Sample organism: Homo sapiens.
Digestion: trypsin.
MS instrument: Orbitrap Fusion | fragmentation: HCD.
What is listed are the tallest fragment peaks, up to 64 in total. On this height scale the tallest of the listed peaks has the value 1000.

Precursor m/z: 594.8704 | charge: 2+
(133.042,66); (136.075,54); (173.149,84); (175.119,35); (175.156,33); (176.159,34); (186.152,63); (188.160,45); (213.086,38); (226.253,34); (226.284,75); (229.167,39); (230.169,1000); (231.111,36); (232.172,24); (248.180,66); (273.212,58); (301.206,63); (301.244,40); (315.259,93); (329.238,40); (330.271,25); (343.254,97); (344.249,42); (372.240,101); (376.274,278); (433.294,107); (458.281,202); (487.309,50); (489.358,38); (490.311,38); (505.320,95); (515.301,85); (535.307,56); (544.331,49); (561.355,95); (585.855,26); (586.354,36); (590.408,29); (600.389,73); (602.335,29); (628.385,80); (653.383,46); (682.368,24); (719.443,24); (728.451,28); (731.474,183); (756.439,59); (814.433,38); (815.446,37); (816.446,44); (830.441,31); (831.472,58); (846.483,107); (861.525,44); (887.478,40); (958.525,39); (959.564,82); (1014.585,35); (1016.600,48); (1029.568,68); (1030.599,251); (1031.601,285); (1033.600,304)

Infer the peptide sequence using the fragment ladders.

The neutral mass calculated from the precursor m/z 594.8704 and charge 2+ is 1187.726 Da.

The y-ion series, read from the C-terminus, with a start of 19.018 (water plus a proton):
y1 376.274: +357.256 = K(+229.16)
y2 433.294: +57.020 = G
y3 561.355: +128.061 = Q
y ion 846.483: +285.128 = perhaps E + R, or V + W (order unknown)
Whole peptide (MH+) minus the last y ion: 342.25 = L/I with the terminal +229.16

b ions read from the N-terminal end; the starting point is a proton (1.007):
b1 343.254: +342.247 = L/I with the terminal +229.16
b2 458.281: +115.027 = D
b3 515.301: +57.020 = G
b4 628.385: +113.084 = L/I
b5 756.439: +128.054 = Q
Delta (MH+ - H2O - last b): 414.28 = perhaps G + K(+229.16) (order unknown)

Peptide: [TMT6plex]-LDGLQGK[TMT6plex] | calculated mass: 1187.728 Da. The mass differences alone cannot distinguish L from I.

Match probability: 0.95
Ions assigned: 376.274 -> y1; 433.294 -> y2; 561.355 -> y3; 846.483 -> y6; 343.254 -> b1; 458.281 -> b2; 515.301 -> b3; 628.385 -> b4; 756.439 -> b5; 544.331 -> y3-NH3; 315.259 -> a1; 487.309 -> a3; 600.389 -> a4; 728.451 -> a5; 586.354 -> p-NH3(2+); 230.169 -> intact tag